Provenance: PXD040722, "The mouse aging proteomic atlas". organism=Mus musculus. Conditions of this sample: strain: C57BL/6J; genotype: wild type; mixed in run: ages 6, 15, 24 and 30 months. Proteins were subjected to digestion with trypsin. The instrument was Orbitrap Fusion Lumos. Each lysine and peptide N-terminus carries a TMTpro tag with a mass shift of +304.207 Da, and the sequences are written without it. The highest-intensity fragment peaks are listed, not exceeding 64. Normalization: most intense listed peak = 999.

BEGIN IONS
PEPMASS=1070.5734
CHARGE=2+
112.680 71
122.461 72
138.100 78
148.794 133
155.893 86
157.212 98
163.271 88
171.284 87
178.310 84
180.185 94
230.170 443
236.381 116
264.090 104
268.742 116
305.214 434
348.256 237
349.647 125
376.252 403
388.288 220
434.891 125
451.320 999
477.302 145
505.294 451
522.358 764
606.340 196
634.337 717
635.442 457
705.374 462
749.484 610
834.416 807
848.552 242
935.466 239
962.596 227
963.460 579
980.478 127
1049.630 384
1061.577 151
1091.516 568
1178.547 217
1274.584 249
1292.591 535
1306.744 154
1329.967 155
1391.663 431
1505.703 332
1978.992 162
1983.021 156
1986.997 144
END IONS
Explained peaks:
305.214 cleaved tag
348.256 a1
376.252 b1
451.320 y1
477.302 a2
505.294 b2
522.358 y2
606.340 a3
634.337 b3
635.442 y3
705.374 b4
749.484 y4
834.416 b5
848.552 y5
935.466 a6
962.596 y6
963.460 b6
1049.630 y7
1091.516 b7
1178.547 b8
1274.584 b9-H2O
1292.591 b9
1391.663 b10
1505.703 b11
Suggested sequence: AEEAEEQSNVNLAK
Estimated confidence: 0.99
Mods: only the fixed ones
Calculated mass: 2139.1305 Da
Precursor error: +0.8 ppm
Explained intensity: 77%
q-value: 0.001
Precursor neutral mass: 2139.132 Da
Cleavage: one end was not made by the enzyme